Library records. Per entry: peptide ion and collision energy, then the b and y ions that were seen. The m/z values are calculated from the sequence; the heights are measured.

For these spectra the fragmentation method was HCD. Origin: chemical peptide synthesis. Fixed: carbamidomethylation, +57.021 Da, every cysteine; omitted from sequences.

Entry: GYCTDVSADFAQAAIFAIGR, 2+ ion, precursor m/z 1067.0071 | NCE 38
175.119 393 y1
221.092 337 b2
232.140 755 y2
345.224 263 y3
381.123 305 b3
416.262 410 y4
563.330 641 y5
597.197 36 b5
676.414 283 y6
747.451 368 y7
818.488 422 y8
946.547 432 y9
1017.584 525 y10
1164.652 795 y11
1279.679 490 y12
1350.716 475 y13
1437.749 999 y14
1536.817 173 y15
1651.844 30 y16

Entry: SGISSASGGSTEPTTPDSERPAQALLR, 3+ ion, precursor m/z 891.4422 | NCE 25
175.119 38 y1
258.145 159 b3
345.177 128 b4
432.209 53 b5
462.791 20 y8++
503.246 119 b6
570.828 101 y10++
590.278 85 b7
647.299 15 b8
676.868 269 y12++
704.321 42 b9
727.392 59 y13++
791.353 36 b10
826.442 992 y15++
890.963 170 y16++
941.487 325 y17++
985.003 208 y18++
1013.514 387 y19++
1021.443 56 b12
1042.024 718 y20++
1085.540 999 y21++
1121.059 334 y22++
1164.575 253 y23++
1208.091 195 y24++

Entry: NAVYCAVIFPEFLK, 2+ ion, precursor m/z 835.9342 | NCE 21
147.113 55 y1
186.087 279 b2
260.197 53 y2
285.156 999 b3
407.265 54 y3
448.219 221 b4
536.308 16 y4
608.250 128 b5
612.328 52 y10++
633.361 587 y5
679.287 189 b6
693.860 219 y11++
743.394 108 y12++
778.355 338 b7
778.913 17 y13++
780.429 828 y6
891.439 296 b8
893.513 656 y7
992.582 376 y8
1038.508 174 b9
1063.619 381 y9
1135.560 8 b10
1223.649 519 y10
1264.603 13 b11
1386.713 953 y11
1411.672 18 b12
1485.781 101 y12
1524.755 18 b13

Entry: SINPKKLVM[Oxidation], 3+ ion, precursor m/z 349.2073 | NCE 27
166.053 390 y1
201.123 158 b2
265.122 107 y2
315.166 10 b3
317.701 52 y5++
366.228 899 y6++
378.206 17 y3
391.250 356 b7++
423.249 999 y7++
479.791 453 y8++
506.301 150 y4
634.396 149 y5
731.448 663 y6
781.493 15 b7
845.491 21 y7

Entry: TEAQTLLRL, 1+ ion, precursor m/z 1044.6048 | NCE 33
231.098 153 b2
288.203 218 y2
302.135 128 b3
430.193 212 b4
531.241 258 b5
644.325 206 b6
814.515 999 y7
913.510 513 b8
943.557 147 y8

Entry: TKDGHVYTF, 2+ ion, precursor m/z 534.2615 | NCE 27
166.086 634 y1
230.150 261 b2
267.134 999 y2
319.666 121 b6++
401.198 358 b7++
430.197 152 y3
451.722 863 b8++
483.738 142 y8++
539.257 311 b5
638.326 699 b6
666.325 72 y5
801.389 885 b7
838.373 604 y7
902.437 418 b8